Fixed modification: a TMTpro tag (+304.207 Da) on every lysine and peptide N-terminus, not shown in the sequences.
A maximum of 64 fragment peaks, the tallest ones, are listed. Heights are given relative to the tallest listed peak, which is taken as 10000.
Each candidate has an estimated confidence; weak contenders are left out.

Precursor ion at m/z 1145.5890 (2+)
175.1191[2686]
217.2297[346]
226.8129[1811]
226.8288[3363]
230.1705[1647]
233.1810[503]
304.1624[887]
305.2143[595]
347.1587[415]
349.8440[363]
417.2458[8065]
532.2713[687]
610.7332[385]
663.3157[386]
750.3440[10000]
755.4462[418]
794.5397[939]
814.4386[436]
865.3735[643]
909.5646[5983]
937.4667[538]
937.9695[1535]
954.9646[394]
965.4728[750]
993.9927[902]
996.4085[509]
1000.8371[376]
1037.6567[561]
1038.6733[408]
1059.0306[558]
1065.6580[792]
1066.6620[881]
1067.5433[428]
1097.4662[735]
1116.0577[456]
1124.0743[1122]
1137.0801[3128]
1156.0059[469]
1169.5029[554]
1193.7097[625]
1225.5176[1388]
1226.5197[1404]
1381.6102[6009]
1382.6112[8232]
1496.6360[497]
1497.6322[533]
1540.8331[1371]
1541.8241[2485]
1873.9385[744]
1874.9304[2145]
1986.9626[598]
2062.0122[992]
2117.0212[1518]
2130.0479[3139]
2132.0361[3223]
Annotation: y1 +R = 175.1191, y2 +E = 304.1624, y3 +L = 417.2458, y4 +D = 532.2713, y5 +M = 663.3157, y6 +S = 750.3440, y7 +D = 865.3735, y8 +M = 996.4085, y9 +T = 1097.4662, y11 +GA = 1225.5176, y13 +GV = 1381.6102, y14 +D = 1496.6360, b2 +GK = 794.5397, b3 +D = 909.5646, b5 +GV = 1065.6580, b7 +GA = 1193.7097, b10 +TMD = 1540.8331, b11++ +S = 814.4386, b13 +MD = 1873.9385, b13++ = 937.4667, a5 = 1037.6567, precursor-NH3++ = 1137.0801, intact tag = 305.2143, b5 M+1 = 1066.6620, y11 M+1 = 1226.5197, y13 M+1 = 1382.6112, y14 M+1 = 1497.6322, b10 M+1 = 1541.8241
Shortlist:
* GKDGVGATMDSMDLER (firm)
Molecular formula: C82[13C]14H162N22[15N]4O33S2
Calculated mass: 2289.1590 Da
Error: +1.9 ppm
Protein: Elongation factor G 2 (fusA2, Q6MP77)
Protein positions: 45-60
Taxon: Bdellovibrio bacteriovorus
Precursor neutral mass: 2289.163 Da
Stretches of unproven order: G1-K2, G4-V5, G6-A7

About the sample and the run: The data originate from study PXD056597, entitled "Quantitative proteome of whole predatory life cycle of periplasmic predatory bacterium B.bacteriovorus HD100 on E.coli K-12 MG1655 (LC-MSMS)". Species: Bdellovibrio bacteriovorus HD100. Sample conditions: strain: HD100 and K-12 MG1655; material: cell pellet; genotype: wild type; medium: Ca/HEPES buffer. Digested with trypsin. MS/MS acquired on Orbitrap Fusion Lumos.